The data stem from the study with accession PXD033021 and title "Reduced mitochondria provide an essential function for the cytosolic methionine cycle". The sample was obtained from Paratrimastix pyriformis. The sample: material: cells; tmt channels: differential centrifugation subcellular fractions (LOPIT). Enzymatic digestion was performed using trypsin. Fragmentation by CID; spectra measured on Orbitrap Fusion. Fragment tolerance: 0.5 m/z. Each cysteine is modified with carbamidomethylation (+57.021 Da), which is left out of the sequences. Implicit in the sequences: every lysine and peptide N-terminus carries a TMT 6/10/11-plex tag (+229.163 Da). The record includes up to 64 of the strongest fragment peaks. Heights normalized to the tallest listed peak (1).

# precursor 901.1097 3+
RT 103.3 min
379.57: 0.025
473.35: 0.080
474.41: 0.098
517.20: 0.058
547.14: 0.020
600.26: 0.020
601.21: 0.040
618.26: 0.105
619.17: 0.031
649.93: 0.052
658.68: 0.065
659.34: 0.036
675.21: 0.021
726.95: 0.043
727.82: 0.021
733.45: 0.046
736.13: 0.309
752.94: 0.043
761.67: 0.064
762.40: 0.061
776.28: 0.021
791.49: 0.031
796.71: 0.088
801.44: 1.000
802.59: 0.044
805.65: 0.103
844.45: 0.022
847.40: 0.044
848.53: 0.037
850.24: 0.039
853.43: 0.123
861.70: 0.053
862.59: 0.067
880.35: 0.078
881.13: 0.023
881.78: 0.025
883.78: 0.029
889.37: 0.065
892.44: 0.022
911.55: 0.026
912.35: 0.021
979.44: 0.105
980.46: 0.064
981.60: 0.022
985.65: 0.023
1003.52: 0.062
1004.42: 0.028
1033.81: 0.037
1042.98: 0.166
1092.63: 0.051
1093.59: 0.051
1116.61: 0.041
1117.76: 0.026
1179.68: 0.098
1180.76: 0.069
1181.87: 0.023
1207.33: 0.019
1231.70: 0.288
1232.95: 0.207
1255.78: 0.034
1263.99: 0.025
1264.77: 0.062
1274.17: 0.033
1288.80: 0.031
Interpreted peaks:
mz,ion
618.26,y5+
733.45,y6+
880.35,y7+
979.44,y8+
1092.63,y9+
1179.68,y10+
736.13,y13++
547.14,b3+
847.40,b6+
1003.52,b8+
1116.61,b9+
1231.70,b10+
805.65,b14++
911.55,b16++
1042.98,b18++
796.71,b14-H2O++ or b14-NH3++
853.43,b15-NH3++ or b15-H2O++
619.17,y5+ isotope
980.46,y8+ isotope
1004.42,b8+ isotope
1117.76,b9+ isotope
1180.76,y10+ isotope
Plausible peptides: {"GMEQTAGVIDGPHSIVFDQAEN(deam)R": "60%", "GMEQTAGVIDGPHSIVFDQ(deam)AENR": "35%"}
Source protein: ornithine carbamoyltransferase (PAPYR_1385, A0ABQ8UXT3)
Location: 273-295
Neutral mass: 2700.307 Da